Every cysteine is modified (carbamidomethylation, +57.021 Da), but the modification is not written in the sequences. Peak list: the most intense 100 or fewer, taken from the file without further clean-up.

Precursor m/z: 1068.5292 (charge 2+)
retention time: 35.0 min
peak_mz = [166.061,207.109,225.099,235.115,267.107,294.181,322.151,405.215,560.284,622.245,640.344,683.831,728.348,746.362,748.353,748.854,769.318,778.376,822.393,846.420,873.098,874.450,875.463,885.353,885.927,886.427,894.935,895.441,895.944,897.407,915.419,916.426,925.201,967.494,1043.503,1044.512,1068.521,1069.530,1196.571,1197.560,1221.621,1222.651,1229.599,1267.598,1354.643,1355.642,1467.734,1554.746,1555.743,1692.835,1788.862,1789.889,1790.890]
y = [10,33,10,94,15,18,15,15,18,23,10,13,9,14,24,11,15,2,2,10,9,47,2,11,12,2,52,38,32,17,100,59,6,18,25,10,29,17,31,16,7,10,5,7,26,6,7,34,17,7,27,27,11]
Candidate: AYIPHSLSSHKPEEHEFK - 99%
Modifications: none
Elemental formula: C97H142N26O29
Theoretical neutral mass: 2135.0436 Da
Mass error: +0.1 ppm
Backbone bonds with an ion: 10 of 17
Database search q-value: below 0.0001
Annotation:
ion	m/z
a2	207.109
int. HS	225.099
int. EH	267.107
y2	294.181
int. PHS	322.151
y3-H2O	405.215
y4	560.284
int. PEEHE	622.245
int. PEEHEF	769.318
y14^2	846.420
y15-H2O^2	885.927
y15-H2O^2 M+1	886.427
y15^2	894.935
y15^2 M+1	895.441
y15^2 M+2	895.944
y7-H2O	897.407
y7	915.419
y7 M+1	916.426
y8	1043.503
y8 M+1	1044.512
prec^2	1068.521
b11	1221.621
y10	1267.598
y11	1354.643
y11 M+1	1355.642
y12	1467.734
y13	1554.746
y13 M+1	1555.743
y15	1788.862

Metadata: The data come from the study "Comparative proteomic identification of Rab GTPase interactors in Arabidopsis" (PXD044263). Source organism: Arabidopsis thaliana. Liquid-grown seedling roots treated with NAA; DTSSP crosslinking, microsome solubilisation in CHAPS, anti-GFP magnetic bead co-IP; short SDS-PAGE, in-gel trypsin digestion; C18 nanoLC 60 min gradient, Q Exactive HF, top-12 HCD. The sample: strain: Col-0; material: roots; treatment: naphthyl acetic acid; dose: 5 µM; time: 3 days after treatment (17 days growth); medium: 0.3x Murashige and Skoog, 1% sucrose, liquid; extract: anti-GFP co-immunoprecipitation of crosslinked microsomes. Digestion enzyme: trypsin.